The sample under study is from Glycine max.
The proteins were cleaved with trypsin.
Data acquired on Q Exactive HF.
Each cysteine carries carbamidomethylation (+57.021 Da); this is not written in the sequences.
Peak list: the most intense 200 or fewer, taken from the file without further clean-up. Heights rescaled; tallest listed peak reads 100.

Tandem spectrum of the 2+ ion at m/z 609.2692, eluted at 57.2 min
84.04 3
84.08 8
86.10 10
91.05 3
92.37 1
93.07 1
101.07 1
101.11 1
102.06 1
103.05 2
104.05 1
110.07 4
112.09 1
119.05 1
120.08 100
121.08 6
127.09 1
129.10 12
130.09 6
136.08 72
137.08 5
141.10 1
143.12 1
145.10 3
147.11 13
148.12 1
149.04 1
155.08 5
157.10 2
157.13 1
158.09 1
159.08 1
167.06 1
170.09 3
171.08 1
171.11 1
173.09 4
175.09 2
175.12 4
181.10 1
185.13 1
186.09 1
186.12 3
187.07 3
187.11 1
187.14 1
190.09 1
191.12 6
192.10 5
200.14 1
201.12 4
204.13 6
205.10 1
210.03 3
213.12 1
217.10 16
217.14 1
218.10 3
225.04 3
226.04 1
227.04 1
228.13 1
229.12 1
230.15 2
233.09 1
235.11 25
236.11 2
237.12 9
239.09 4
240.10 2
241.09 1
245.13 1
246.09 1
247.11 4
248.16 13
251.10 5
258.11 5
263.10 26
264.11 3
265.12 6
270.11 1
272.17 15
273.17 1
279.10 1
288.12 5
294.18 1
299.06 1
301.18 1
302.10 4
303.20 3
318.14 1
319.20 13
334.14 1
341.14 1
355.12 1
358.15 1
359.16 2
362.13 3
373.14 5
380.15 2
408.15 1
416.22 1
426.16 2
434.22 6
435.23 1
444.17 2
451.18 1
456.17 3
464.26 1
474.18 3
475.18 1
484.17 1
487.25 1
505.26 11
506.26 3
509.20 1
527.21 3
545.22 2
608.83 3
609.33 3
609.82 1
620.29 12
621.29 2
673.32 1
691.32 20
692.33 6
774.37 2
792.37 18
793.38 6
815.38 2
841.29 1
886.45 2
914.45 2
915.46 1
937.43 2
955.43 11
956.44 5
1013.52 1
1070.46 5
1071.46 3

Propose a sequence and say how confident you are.
FDYTADADATK, probability 99%

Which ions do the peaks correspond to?
imm K-NH3 = 84.08, imm K = 101.11, imm F = 120.08, imm F isotope = 121.08, y1-H2O = 129.10, y1-NH3 = 130.09, imm Y = 136.08, imm Y isotope = 137.08, int(TA-CO) = 145.10, y1 = 147.11, y1 isotope = 148.12, int(TA-H2O) = 155.08, int(AD-CO) = 159.08, int(TA) = 173.09, int(AD) = 187.07, y2-H2O = 230.15, a2 = 235.11, a2 isotope = 236.11, int(YT-CO) = 237.12, int(YT-H2O) = 247.11, y2 = 248.16, int(DY-CO) = 251.10, int(ADA) = 258.11, b2 = 263.10, b2 isotope = 264.11, int(YT) = 265.12, int(TAD-H2O) = 270.11, int(DY) = 279.10, int(TAD) = 288.12, y3-H2O = 301.18, int(DAD) = 302.10, y3 = 319.20, int(TADA) = 359.16, int(ADAD) = 373.14, b3-H2O = 408.15, y4-H2O = 416.22, b3 = 426.16, y4 = 434.22, y4 isotope = 435.23, int(DYTA) = 451.18, y5-H2O = 487.25, y5 = 505.26, y5 isotope = 506.26, b4-H2O = 509.20, b4 = 527.21, y6 = 620.29, y6 isotope = 621.29, y7-H2O = 673.32, y7 = 691.32, y7 isotope = 692.33, y8-H2O = 774.37, y8 = 792.37, y8 isotope = 793.38, y9 = 955.43, y9 isotope = 956.44, y10 = 1070.46, y10 isotope = 1071.46

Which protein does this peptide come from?
Uncharacterized protein (LOC100801612, K7L827), residues 111 to 121; it is shared, with other genes numbering 1.

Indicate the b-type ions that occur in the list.
b2, b3 and b4.

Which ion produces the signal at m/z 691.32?
Ion y7 is the peak at m/z 691.32: the last 7 residues (ADADATK), charge 1+.

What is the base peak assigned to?
Peak at m/z 120.08, assigned imm F: the immonium ion of phenylalanine.